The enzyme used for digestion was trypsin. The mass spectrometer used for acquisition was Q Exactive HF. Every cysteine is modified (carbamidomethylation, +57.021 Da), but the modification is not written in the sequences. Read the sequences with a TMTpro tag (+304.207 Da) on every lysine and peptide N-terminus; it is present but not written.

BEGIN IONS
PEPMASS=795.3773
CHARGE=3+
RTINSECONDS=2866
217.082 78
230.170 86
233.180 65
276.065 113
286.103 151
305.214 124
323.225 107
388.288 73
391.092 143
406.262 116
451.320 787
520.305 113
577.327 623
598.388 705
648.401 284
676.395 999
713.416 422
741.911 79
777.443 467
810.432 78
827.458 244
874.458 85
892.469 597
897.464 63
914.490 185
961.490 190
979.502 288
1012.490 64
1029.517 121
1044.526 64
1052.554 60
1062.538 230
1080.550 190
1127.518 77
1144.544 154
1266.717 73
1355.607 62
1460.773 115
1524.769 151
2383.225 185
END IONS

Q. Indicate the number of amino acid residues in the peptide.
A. Number of residues: 16.

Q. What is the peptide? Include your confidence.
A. TNGVTDSTCDDSNDFK
Conf.: almost certain, 99%

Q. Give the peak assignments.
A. 676.395 is b4, 451.320 is y1, 598.388 is y2, 577.327 is b3, 892.469 is b6, 777.443 is b5, 713.416 is y3, 979.502 is b7, 648.401 is a4, 827.458 is y4, 1062.538 is b8-H2O, 961.490 is b7-H2O, 1080.550 is b8, 914.490 is y5, 1144.544 is y7, 391.092 is int CDD, 305.214 is intact tag, 1029.517 is y6, 406.262 is b1, 276.065 is int CD, 520.305 is b2, 874.458 is b6-H2O, 217.082 is int TD, 810.432 is y4-NH3, 1127.518 is y7-NH3, 1012.490 is y6-NH3, 897.464 is y5-NH3, 1355.607 is b10, 1052.554 is a8

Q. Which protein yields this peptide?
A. RCR-type E3 ubiquitin transferase (Mycbp2, A0A8I6A2N3), residues 3134 to 3149.

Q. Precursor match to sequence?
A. With a calculated m/z of 795.3771, the error comes to +0.2 ppm.